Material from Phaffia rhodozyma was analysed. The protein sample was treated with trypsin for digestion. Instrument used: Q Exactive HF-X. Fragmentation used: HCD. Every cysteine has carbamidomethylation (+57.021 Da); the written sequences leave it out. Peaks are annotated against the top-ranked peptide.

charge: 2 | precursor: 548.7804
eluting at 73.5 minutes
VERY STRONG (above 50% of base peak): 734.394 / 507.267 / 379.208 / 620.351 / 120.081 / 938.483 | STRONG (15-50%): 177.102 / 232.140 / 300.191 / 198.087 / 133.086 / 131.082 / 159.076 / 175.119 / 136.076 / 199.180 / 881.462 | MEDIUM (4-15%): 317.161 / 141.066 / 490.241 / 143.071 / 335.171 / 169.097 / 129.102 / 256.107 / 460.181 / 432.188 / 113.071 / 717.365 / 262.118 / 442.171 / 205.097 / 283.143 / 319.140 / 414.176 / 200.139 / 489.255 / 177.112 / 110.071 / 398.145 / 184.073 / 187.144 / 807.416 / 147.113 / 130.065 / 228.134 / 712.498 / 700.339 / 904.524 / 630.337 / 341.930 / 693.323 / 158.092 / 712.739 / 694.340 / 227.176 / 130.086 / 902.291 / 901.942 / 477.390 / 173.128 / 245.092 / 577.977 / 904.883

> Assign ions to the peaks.
734.39 y(6) | 507.27 y(4) | 379.21 y(3) | 620.35 y(5) | 120.08 imm. F | 938.48 y(8) | 177.10 int GF-CO | 232.14 y(2) | 198.09 b(3)-H2O | 131.08 a(2) | 159.08 b(2) | 175.12 y(1) | 881.46 y(7) | 141.07 b(2)-H2O | 490.24 y(4)-NH3 | 460.18 b(5)-NH3 | 717.37 y(6)-NH3 | 262.12 int FN | 205.10 int GF | 319.14 int GFN | 200.14 int NL-CO | 489.26 y(4)-H2O | 228.13 int NL | 700.34 b(7)-H2O | 158.09 y(1)-NH3

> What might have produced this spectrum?
  GTGFNLQFGR (confidence 0.99)

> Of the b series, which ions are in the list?
b2.

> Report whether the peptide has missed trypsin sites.
None.

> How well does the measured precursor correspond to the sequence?
The theoretical value, m/z 548.7803, yields a relative error of +0.1 ppm.